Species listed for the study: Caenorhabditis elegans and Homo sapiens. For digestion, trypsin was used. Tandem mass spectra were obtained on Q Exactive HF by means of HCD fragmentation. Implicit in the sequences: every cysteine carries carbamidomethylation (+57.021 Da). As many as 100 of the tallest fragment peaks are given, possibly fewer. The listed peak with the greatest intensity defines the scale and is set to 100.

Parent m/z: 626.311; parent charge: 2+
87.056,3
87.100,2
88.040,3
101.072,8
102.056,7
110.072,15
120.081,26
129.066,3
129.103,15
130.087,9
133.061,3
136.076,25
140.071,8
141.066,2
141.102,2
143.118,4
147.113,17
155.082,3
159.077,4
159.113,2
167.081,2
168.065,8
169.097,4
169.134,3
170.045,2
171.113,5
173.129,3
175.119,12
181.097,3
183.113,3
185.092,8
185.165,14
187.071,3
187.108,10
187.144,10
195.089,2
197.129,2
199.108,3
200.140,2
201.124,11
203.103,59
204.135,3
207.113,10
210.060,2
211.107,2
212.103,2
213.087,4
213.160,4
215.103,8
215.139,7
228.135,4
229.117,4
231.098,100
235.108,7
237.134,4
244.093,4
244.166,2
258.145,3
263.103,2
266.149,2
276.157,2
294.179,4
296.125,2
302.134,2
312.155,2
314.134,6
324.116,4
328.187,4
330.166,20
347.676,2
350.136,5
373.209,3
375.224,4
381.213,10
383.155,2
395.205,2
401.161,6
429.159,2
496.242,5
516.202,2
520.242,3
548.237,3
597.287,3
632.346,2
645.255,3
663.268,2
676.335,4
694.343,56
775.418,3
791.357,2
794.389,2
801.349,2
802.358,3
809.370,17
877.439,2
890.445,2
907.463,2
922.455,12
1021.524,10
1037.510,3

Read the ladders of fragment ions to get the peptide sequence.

The precursor ion at m/z 626.311 carries charge 2+, so its neutral mass is 1250.607 Da.

Here is the y series, read from the C-terminus and starting from water plus a proton (19.018):
y1 147.113: +128.095 = K
y2 294.179: +147.066 = F
y3 381.213: +87.034 = S
y4 496.242: +115.029 = D
y5 597.287: +101.045 = T
y6 694.343: +97.056 = P
y7 809.370: +115.027 = D
y8 922.455: +113.085 = L/I
y9 1021.524: +99.069 = V
Between the last y ion and the whole peptide (MH+): 230.09 = a gap that fits E + T, or M + V (order open)

For the b series, read from the N-terminus and start from a proton (1.007):
b2 231.098: +230.091 = a gap that fits E + T, or M + V (order open)
b3 330.166: +99.068 = V

These singly charged ions give only part of the sequence: {230.091}VLDPTDSFK. I and L are not distinguished.

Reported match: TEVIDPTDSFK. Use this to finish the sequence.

- TE: calculated 230.090, observed 230.091
The whole peptide comes to 1250.603 Da, against 1250.607 measured.

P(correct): 0.99
Assignments: 147.113 is y1; 294.179 is y2; 381.213 is y3; 496.242 is y4; 597.287 is y5; 694.343 is y6; 347.676 is y6(2+); 809.370 is y7; 922.455 is y8; 1021.524 is y9; 231.098 is b2; 330.166 is b3; 129.103 is y1-18; 130.087 is y1-17; 676.335 is y6-18; 791.357 is y7-18; 213.087 is b2-18; 312.155 is b3-18; 203.103 is a2; 171.113 is internal PT-28; 181.097 is internal PT-18; 185.165 is internal VI-28; 199.108 is internal PT; 201.124 is internal EV-28; 207.113 is internal SF-28; 211.107 is internal EV-18; 213.160 is internal VI; 229.117 is internal EV; 235.108 is internal SF; 296.125 is internal DPT-18; 314.134 is internal DPT; 328.187 is internal VID; 350.136 is internal DSF; 429.159 is internal DPTD; 548.237 is internal PTDSF; 88.040 is immonium D; 102.056 is immonium E; 120.081 is immonium F